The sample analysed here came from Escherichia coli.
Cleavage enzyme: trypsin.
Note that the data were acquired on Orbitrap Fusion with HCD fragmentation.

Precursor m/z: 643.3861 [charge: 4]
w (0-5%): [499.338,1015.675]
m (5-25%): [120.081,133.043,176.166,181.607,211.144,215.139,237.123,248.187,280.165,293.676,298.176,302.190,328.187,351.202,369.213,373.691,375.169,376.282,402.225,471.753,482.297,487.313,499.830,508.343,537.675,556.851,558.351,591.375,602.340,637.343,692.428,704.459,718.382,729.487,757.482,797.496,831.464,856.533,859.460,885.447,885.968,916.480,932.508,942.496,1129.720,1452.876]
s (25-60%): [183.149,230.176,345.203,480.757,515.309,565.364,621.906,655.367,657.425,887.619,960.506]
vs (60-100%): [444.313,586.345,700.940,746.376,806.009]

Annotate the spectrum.
376.282: y1 +K(tmt)
887.619: y4 +PGK(tmt)
444.313: y4^2
1015.675: y5 +Q
508.343: y5^2
1129.720: y6 +N
565.364: y6^2
621.906: y7^2 +L
657.425: y8^2 +A
700.940: y9^2 +S
757.482: y10^2 +I
806.009: y11^2 +P
537.675: y11^3
856.533: y12^2 +T
345.203: b1 +(tmt)-N(deam)
402.225: b2 +G
515.309: b3 +L
586.345: b4 +A
746.376: b5 +C(cam)
859.460: b6 +I
960.506: b7 +T
499.830: y5-17^2
556.851: y6-17^2
692.428: y9-17^2
797.496: y11-17^2
942.496: b7-18
487.313: a3
558.351: a4
718.382: a5
831.464: a6
133.043: imm C(cam)

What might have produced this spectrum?
(tmt)-N(deam)GLAC(cam)ITPISALNQPGK(tmt)K(tmt) - very high

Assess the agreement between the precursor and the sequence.
The theoretical m/z is 643.3790, which gives an error of +11.0 ppm.